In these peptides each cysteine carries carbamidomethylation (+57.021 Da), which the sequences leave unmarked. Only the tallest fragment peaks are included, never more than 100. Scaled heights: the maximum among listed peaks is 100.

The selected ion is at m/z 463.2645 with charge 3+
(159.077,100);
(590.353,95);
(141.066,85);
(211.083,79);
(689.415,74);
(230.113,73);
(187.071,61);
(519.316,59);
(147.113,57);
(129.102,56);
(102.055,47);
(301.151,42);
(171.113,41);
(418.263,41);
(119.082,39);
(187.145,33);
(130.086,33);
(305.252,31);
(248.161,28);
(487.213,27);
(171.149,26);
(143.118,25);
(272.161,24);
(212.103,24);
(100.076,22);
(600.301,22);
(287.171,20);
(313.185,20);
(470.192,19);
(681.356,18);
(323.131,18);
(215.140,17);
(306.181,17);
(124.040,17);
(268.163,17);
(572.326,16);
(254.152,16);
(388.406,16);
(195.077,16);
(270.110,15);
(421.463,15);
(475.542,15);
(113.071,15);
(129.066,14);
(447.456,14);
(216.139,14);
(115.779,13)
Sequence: GETQALVVATLGTK (almost certain, 99%)
Chemical formula: C60H106N16O21
Calculated mass: 1386.7718 Da
Precursor mass error: -0.1 ppm
Intensity explained: 69%
Cleavages seen: 9 of 13
Measured neutral mass: 1386.772 Da
Ion assignments: 147.113 [y1], 248.161 [y2], 418.263 [y4], 519.316 [y5], 590.353 [y6], 689.415 [y7], 187.071 [b2], 487.213 [b5], 600.301 [b6], 129.102 [y1-H2O], 130.086 [y1-NH3], 287.171 [y3-H2O], 270.110 [b3-H2O], 470.192 [b5-NH3], 681.356 [b7-H2O], 159.077 [a2], 143.118 [internal VA-CO], 171.113 [internal VA], 187.145 [internal TL-CO], 212.103 [internal TQ-H2O], 215.140 [internal TL], 230.113 [internal TQ], 254.152 [internal VAT-H2O], 272.161 [internal VAT], 301.151 [internal TQA], 313.185 [internal QAL], 102.055 [immonium E]

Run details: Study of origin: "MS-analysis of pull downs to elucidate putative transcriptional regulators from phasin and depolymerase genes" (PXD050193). Source organism: Cupriavidus necator H16. Digestion was done with trypsin. MS instrument: Q Exactive HF. Peaks come from MaxQuant's processed lists, in which most multiply charged fragments are given as 1+.